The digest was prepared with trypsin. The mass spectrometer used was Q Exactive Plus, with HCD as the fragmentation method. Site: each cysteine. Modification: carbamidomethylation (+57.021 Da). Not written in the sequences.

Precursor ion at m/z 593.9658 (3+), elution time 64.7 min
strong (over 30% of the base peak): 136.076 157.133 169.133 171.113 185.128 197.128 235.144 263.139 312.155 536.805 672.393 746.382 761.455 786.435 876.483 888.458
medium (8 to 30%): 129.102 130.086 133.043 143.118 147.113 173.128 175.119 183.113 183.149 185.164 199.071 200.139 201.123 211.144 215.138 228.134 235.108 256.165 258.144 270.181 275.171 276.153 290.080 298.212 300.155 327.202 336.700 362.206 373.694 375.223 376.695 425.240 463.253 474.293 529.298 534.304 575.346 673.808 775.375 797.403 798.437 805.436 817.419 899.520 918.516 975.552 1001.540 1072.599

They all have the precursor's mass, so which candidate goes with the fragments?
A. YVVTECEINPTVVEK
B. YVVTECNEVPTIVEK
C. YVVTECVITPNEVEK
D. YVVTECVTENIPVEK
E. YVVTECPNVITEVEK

The answer is A, YVVTECEINPTVVEK.

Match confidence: very strong
Interpreted peaks: y1-H2O = 129.102; y1-NH3 = 130.086; immonium C(cam) = 133.043; immonium Y = 136.076; y1 = 147.113; a2 = 235.144; y2-H2O = 258.144; b2 = 263.139; y2 = 276.153; y6^2+ = 336.700; b3 = 362.206; y3 = 375.223; b4 = 463.253; y4 = 474.293; y5 = 575.346; y6 = 672.393; y7 = 786.435; y8 = 899.520